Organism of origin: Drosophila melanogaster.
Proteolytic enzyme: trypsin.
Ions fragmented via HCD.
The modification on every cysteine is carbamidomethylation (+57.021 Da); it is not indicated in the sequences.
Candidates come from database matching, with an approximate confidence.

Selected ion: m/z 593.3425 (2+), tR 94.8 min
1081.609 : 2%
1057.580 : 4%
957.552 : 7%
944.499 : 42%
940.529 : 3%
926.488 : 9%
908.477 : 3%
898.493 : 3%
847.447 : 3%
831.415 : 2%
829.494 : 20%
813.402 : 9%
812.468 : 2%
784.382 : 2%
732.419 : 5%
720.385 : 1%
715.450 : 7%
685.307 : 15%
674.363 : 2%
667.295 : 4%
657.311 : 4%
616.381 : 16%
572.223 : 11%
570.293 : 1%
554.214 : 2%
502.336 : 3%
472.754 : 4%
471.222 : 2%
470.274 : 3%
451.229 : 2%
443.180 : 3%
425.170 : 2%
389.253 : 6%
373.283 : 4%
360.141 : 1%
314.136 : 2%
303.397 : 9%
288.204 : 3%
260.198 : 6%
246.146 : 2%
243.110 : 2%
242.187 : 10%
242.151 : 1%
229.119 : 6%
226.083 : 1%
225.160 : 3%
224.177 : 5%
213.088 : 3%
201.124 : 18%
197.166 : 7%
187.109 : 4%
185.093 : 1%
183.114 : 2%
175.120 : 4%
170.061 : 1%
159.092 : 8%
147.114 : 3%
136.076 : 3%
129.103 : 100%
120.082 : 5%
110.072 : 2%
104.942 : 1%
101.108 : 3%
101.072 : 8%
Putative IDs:
1) KLPDTEELKL	99%
PTMs: none
Formula: C53H92N12O18
Precursor mass error: +4.4 ppm
Intensity explained: 33%
Protein match: 3-hydroxyisobutyryl-CoA hydrolase, mitochondrial (Hibch, Q86BP1)
Organism: Drosophila melanogaster
Observed mass: 1184.670 Da
Order taken from the database: T5-E7, K9-L10
Annotation:
ion	m/z
y8	944.499
internal PDTEEL	685.307
internal PDTEE	572.223
b2	242.187
b7	813.402
b8	926.488
y2	260.198
b2-H2O	224.177
y6	732.419
y8++	472.754
y9	1057.580
y3	373.283
b2-NH3	225.160
a8	898.493
b8-H2O	908.477
internal PDTE	443.180
y7	847.447
a1	101.108
internal PDT	314.136
internal TEE	360.141